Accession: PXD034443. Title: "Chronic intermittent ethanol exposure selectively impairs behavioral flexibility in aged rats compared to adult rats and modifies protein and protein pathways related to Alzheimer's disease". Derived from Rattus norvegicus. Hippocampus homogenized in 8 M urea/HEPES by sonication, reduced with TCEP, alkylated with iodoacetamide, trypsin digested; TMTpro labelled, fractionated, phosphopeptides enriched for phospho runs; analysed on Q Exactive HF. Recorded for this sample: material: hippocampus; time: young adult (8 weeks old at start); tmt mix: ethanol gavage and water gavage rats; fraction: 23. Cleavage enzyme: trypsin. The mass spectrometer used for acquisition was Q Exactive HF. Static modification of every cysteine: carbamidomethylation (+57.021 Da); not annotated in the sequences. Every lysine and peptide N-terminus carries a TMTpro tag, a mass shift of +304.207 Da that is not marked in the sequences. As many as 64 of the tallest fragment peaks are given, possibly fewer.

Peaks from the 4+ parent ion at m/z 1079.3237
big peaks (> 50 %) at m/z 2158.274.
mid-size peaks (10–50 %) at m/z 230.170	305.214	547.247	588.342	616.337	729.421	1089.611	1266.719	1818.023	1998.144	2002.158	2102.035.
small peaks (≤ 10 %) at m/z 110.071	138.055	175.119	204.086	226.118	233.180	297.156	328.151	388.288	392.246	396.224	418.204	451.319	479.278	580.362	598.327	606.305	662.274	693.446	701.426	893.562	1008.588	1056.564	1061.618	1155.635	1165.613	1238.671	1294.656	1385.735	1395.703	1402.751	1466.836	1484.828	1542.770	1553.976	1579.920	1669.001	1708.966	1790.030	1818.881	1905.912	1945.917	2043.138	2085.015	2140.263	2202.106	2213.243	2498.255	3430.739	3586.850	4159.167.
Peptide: SSHLPTEVTEKPQAVPVSFEFTEAKDENER [0.99]
Modified residues: only the fixed ones | Intensity explained: 49% | Backbone bonds with an ion: 20 of 29 | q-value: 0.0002 | Protein match: Microtubule-associated protein 1B (Map1b, P15205) | Protein positions: 1338-1367 | Organism: Rattus norvegicus | Precursor neutral mass: 4313.266 Da
Interpreted peaks: {"175.119": "y1", "418.204": "y3", "547.247": "y4", "662.274": "y5", "1165.613": "y7", "1294.656": "y8", "1395.703": "y9", "1542.770": "y10", "1818.881": "y12", "1905.912": "y13", "2102.035": "y15", "392.246": "b1", "479.278": "b2", "616.337": "b3", "729.421": "b4", "1056.564": "b7", "1155.635": "b8", "1385.735": "b10", "1818.023": "b11", "2043.138": "b13", "2213.243": "b15", "2085.015": "y15-17", "598.327": "b3-18", "1238.671": "b9-18", "588.342": "a3", "701.426": "a4", "1790.030": "a11", "226.118": "internal-PQ", "297.156": "internal-PQA", "328.151": "internal-PTE", "396.224": "internal-PQAV", "110.071": "Imm-H", "305.214": "whole tag"}